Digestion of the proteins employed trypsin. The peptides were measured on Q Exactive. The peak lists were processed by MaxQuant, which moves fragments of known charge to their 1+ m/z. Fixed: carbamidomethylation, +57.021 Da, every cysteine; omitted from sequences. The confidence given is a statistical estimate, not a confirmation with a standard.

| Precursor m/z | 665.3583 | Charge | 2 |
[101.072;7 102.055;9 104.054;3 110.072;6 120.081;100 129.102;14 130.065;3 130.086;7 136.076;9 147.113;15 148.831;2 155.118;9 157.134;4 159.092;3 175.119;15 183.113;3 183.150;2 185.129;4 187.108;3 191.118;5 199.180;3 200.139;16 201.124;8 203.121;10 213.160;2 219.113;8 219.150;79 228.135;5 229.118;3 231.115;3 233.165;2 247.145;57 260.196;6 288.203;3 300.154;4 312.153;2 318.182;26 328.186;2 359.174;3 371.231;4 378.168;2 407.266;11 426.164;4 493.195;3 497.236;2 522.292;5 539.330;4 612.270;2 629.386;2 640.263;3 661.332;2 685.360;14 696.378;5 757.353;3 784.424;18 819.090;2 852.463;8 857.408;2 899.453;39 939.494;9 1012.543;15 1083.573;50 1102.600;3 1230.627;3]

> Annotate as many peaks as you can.
147.113 is y(1) +K | 260.196 is y(2) +I | 407.266 is y(3) +F | 522.292 is y(4) +D | 685.360 is y(5) +Y | 784.424 is y(6) +V | 899.453 is y(7) +D | 1012.543 is y(8) +L | 1083.573 is y(9) +A | 247.145 is b(2) +VF | 318.182 is b(3) +A | 129.102 is y(1)-H2O | 130.086 is y(1)-NH3 | 219.150 is a(2) | 157.134 is internal AL-CO | 185.129 is internal AL | 191.118 is internal FA-CO | 201.124 is internal LD-CO | 219.113 is internal FA | 229.118 is internal LD | 300.154 is internal ALD | 328.186 is internal LDV | 378.168 is internal DVY | 426.164 is internal YDF | 493.195 is internal DVYD | 120.081 is imm(F) | 136.076 is imm(Y)

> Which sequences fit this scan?
VFALDVYDFIK, probability 0.99

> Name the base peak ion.
The m/z 120.081 peak is imm(F), meaning the immonium ion of phenylalanine.

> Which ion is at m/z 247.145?
m/z 247.145 is due to b(2), that is, the first 2 residues (VF), charge 1+.